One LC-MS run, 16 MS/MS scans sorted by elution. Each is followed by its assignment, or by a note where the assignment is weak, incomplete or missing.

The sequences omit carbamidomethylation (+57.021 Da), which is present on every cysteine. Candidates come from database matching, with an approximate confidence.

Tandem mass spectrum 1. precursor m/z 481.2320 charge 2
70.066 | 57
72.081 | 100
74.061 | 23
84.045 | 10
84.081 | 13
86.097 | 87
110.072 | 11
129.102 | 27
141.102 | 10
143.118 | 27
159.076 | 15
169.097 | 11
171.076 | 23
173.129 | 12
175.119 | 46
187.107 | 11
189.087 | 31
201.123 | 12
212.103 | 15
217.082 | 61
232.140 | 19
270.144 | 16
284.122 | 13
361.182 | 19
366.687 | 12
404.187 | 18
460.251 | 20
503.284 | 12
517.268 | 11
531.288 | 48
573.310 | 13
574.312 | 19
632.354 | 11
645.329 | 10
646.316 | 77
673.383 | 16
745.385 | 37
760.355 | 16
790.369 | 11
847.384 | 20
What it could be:
* TDVDAVADR: 0.99
Monoisotopic mass: 960.4512 Da | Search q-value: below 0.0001
Labelled peaks:
- imm V, 72.081
- y6, 646.316
- b2, 217.082
- y5, 531.288
- y1, 175.119
- y7, 745.385
- a2, 189.087
- a1, 74.061
- y4, 460.251
- y3, 361.182

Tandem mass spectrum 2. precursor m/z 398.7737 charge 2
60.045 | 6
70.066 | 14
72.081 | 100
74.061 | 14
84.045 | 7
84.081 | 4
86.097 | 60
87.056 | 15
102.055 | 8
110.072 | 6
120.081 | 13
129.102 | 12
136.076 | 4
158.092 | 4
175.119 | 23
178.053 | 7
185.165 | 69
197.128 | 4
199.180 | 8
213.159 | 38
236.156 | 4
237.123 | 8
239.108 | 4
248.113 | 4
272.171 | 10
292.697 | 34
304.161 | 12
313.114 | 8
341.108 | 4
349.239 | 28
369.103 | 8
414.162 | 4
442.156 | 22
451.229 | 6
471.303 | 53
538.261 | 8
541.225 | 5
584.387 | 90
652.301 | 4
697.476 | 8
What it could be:
* VLLAKPR: 0.98
Monoisotopic mass: 795.5331 Da | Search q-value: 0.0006
Labelled peaks:
- imm V, 72.081
- y5, 584.387
- a2, 185.165
- imm L/I, 86.097
- y4, 471.303
- b2, 213.159
- y5++, 292.697
- y6++, 349.239
- y1, 175.119
- imm P, 70.066
- y2, 272.171
- y6, 697.476
- imm K-NH3, 84.081
- y1-NH3, 158.092
- y4++, 236.156

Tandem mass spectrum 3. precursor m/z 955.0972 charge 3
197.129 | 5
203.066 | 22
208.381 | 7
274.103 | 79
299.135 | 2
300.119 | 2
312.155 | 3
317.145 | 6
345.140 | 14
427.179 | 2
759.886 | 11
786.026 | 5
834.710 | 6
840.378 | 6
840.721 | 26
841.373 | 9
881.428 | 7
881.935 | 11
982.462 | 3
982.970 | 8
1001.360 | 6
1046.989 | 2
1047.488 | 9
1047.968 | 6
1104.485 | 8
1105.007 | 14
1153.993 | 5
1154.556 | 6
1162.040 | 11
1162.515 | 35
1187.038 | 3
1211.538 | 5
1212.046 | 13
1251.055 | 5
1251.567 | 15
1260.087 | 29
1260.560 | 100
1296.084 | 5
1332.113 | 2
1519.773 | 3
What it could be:
* SDAAPVDDESDQDHARPPRPAATTGSAE: 0.90
Monoisotopic mass: 2862.2652 Da | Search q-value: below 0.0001
Labelled peaks:
- b3, 274.103
- y24++, 1260.087
- b2, 203.066
- y24-NH3++, 1251.567
- b4, 345.140
- y23++ isotope, 1212.046
- y15++, 759.886
- y17++ isotope, 881.935
- y21++, 1104.485
- y17++, 881.428
- a4, 317.145
- b24++, 1251.055
- y23++, 1211.538
- int. PVD, 312.155
- y19++, 982.462
- int. PVDD, 427.179
- y20++, 1046.989

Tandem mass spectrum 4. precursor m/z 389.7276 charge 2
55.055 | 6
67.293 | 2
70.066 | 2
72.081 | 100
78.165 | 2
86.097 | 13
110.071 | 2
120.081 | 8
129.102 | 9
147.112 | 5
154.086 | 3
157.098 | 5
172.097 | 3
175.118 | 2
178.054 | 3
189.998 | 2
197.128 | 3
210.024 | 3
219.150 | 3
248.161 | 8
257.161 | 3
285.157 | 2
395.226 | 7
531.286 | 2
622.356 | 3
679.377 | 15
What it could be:
* VGGGIFTK: 0.99
Monoisotopic mass: 777.4385 Da | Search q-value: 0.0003
Labelled peaks:
- imm V, 72.081
- y7, 679.377
- imm L/I, 86.097
- a2, 129.102
- imm F, 120.081
- y2, 248.161
- y3, 395.226
- b2, 157.098
- y1, 147.112
- y6, 622.356
- b6, 531.286
- int. GGGI, 285.157

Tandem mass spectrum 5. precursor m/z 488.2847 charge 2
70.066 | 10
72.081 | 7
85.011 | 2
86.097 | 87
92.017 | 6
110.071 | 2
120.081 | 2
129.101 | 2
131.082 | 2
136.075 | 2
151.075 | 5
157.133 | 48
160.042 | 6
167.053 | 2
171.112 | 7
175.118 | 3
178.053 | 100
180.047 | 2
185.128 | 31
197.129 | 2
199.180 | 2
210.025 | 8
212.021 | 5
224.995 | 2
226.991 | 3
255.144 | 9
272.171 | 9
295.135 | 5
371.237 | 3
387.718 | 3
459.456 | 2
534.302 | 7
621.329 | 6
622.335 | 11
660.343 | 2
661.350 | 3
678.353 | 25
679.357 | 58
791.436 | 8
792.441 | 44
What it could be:
* ALLGSYVPR: 0.99
Monoisotopic mass: 974.5549 Da | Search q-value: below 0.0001
Labelled peaks:
- imm L/I, 86.097
- a2, 157.133
- b2, 185.128
- y6, 678.353
- imm P, 70.066
- y2-NH3, 255.144
- y2, 272.171
- y7, 791.436
- imm V, 72.081
- int. LG, 171.112
- y4, 534.302
- y5, 621.329
- y3, 371.237
- y1, 175.118
- imm Y, 136.075
- y6-H2O, 660.343
- int. VP, 197.129

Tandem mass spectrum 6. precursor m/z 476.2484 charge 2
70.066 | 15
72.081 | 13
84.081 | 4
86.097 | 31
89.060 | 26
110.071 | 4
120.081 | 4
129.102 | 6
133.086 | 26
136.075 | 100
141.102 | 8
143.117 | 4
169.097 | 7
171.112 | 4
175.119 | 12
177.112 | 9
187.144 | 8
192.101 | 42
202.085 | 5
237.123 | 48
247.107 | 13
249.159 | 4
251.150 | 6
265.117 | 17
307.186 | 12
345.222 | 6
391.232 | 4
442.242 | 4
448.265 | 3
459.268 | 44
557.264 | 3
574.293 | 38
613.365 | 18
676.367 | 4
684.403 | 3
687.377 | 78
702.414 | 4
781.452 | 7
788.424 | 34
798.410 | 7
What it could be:
* YTLDNGLR: 0.99
Monoisotopic mass: 950.4821 Da | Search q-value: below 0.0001
Labelled peaks:
- imm Y, 136.075
- y6, 687.377
- a2, 237.123
- y4, 459.268
- y5, 574.293
- y7, 788.424
- imm L/I, 86.097
- b2, 265.117
- b2-H2O, 247.107
- y1, 175.119
- y3, 345.222
- int. GL-CO, 143.117
- int. GL, 171.112
- y4-NH3, 442.242
- y5-NH3, 557.264

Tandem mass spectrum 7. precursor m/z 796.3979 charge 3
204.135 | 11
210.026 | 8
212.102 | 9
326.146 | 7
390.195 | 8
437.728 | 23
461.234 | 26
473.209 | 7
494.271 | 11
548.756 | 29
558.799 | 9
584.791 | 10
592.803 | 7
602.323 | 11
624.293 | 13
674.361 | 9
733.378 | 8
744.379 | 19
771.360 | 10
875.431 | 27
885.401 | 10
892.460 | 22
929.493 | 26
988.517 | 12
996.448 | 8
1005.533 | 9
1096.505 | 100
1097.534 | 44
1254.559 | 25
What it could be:
* QAGLHLASNLQSAPNNFYAADGK: 0.90
Monoisotopic mass: 2386.1666 Da | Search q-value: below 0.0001
Labelled peaks:
- y10, 1096.505
- y10++, 548.756
- b9-NH3, 875.431
- y5, 461.234
- y12, 1254.559
- b9-H2O++, 437.728
- b9, 892.460
- y6, 624.293
- b10-NH3, 988.517
- b10-H2O++, 494.271
- y2, 204.135
- y7, 771.360
- y8, 885.401
- b10, 1005.533
- int. PN, 212.102
- b11-NH3++, 558.799
- b7-NH3, 674.361
- y4, 390.195
- int. PNN, 326.146
- int. PNNF, 473.209

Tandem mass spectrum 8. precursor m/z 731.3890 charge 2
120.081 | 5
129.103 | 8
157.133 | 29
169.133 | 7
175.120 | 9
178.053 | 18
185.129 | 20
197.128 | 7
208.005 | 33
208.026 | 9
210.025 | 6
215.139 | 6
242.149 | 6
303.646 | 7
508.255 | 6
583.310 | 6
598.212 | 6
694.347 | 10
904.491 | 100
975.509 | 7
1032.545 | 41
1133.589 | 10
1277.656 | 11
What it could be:
* ALGSTGAPLSVEGFR: 0.99
Monoisotopic mass: 1460.7623 Da | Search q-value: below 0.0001
Labelled peaks:
- y8, 904.491
- y10, 1032.545
- a2, 157.133
- b2, 185.129
- y13, 1277.656
- y6, 694.347
- y11, 1133.589
- y1, 175.120
- y9, 975.509
- int. PLSVEG, 583.310
- b3, 242.149
- y4, 508.255
- imm F, 120.081

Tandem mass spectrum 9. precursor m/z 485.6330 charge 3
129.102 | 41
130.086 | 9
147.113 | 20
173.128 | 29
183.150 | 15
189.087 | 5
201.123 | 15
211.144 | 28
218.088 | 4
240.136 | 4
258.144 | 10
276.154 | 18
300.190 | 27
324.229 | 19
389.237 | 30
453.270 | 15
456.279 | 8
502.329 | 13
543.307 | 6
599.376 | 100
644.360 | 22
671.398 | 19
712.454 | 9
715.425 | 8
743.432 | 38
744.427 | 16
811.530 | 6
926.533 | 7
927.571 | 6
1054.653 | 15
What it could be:
* ISTVKDVLPLLEK: 0.99
Monoisotopic mass: 1453.8756 Da | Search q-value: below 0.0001
Labelled peaks:
- y5, 599.376
- y1-H2O, 129.102
- b7, 743.432
- y3, 389.237
- a2, 173.128
- int. LP, 211.144
- y5++, 300.190
- b6, 644.360
- y1, 147.113
- int. LPL, 324.229
- y12++, 671.398
- y2, 276.154
- b2, 201.123
- int. LP-CO, 183.150
- int. PLLE, 453.270
- y9, 1054.653
- y4, 502.329
- y2-H2O, 258.144
- y1-NH3, 130.086
- y6, 712.454
- int. KDVL, 456.279
- y7, 811.530
- int. ST, 189.087

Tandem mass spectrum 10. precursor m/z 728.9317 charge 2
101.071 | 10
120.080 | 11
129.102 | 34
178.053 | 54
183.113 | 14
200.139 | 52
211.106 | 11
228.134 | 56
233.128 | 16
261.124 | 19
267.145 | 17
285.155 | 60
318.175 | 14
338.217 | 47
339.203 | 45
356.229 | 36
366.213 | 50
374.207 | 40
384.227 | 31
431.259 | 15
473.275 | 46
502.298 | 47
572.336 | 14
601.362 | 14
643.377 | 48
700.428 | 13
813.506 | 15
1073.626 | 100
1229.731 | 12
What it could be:
* KLPLFALTGPSGAGK: 0.60
* none of these: 0.40
Labelled peaks:
- y1-H2O, 129.102
- imm F, 120.080

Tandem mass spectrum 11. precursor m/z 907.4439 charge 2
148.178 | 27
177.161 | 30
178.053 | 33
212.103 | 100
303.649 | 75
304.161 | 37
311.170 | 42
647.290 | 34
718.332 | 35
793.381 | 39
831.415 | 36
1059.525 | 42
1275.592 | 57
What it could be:
* DIPNVSEEVLADLDER: 0.90
Monoisotopic mass: 1812.8741 Da | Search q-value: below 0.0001
Labelled peaks:
- int. PN, 212.103
- y11, 1275.592
- int. PNV, 311.170
- y9, 1059.525
- y14++, 793.381
- y2, 304.161
- y7, 831.415
- y6, 718.332
- y5, 647.290

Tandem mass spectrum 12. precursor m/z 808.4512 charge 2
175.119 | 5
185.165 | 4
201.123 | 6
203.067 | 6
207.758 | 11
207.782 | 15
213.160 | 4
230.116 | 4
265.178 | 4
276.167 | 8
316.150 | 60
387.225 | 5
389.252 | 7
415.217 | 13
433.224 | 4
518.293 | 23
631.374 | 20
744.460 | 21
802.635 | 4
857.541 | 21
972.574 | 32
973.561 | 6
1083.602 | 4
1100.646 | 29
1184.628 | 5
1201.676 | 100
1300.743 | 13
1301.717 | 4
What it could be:
* SDLVTQDLLIEITR: 0.99
Monoisotopic mass: 1614.8829 Da | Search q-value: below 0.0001
Labelled peaks:
- y10, 1201.676
- b3, 316.150
- y8, 972.574
- y9, 1100.646
- y4, 518.293
- y6, 744.460
- y7, 857.541
- y5, 631.374
- y11, 1300.743
- b4, 415.217
- y2, 276.167
- y3, 389.252
- b2, 203.067
- int. VT, 201.123
- y1, 175.119
- a4, 387.225
- y9-NH3, 1083.602
- int. LV, 213.160
- int. LV-CO, 185.165

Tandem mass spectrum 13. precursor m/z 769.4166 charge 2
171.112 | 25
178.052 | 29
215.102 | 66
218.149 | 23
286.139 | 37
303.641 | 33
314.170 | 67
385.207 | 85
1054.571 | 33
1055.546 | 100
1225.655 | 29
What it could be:
* VDVAVFDYIQAVAK: 0.90
Monoisotopic mass: 1536.8188 Da | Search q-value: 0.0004
Labelled peaks:
- b4, 385.207
- b3, 314.170
- b2, 215.102
- int. DVA, 286.139
- int. VA, 171.112
- y2, 218.149

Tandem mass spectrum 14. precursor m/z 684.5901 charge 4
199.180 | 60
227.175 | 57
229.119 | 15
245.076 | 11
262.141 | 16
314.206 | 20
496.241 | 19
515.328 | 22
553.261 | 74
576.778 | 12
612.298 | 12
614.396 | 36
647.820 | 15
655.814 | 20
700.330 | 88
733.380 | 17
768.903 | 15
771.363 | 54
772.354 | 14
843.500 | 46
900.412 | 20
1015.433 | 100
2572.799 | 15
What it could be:
* ILSPEGGDKPTGELAAAIDEAFGSFDK: 0.90
Monoisotopic mass: 2734.3338 Da | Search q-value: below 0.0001
Labelled peaks:
- y9, 1015.433
- y6, 700.330
- y5, 553.261
- a2, 199.180
- b2, 227.175
- y7, 771.363
- y8, 900.412
- b3, 314.206
- y4, 496.241
- b15++, 733.380
- y2, 262.141
- int. ID, 229.119
- b16++, 768.903
- int. DE, 245.076

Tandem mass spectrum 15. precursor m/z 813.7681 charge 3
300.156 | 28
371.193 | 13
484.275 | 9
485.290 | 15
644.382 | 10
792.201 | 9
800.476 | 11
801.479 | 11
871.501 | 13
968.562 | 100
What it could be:
* IADLAPGAVDGWAAYPAGVAWVLR: 0.90
Monoisotopic mass: 2438.2747 Da | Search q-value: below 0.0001
Labelled peaks:
- y9, 968.562
- b3, 300.156
- int. ADLA, 371.193
- y8, 871.501
- y7, 800.476
- y5, 644.382
- b5, 484.275

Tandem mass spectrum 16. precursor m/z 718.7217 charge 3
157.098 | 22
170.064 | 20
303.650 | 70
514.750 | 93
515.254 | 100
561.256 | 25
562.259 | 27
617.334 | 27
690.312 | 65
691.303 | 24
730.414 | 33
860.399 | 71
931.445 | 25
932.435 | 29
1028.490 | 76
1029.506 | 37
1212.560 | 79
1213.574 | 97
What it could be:
* LALGDFLLVPSPAGLEADAER: 0.90
Monoisotopic mass: 2153.1368 Da | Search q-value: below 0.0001
Labelled peaks:
- y10++ isotope, 515.254
- y10++, 514.750
- y12, 1212.560
- y10, 1028.490
- y8, 860.399
- y6, 690.312
- b7, 730.414
- b6, 617.334
- y9, 931.445
- y5, 561.256

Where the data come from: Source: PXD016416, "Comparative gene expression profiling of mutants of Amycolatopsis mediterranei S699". Sample source (organism): Amycolatopsis mediterranei S699. The sample: material: cells. Digestion was done with trypsin. The instrument in this experiment was Q Exactive.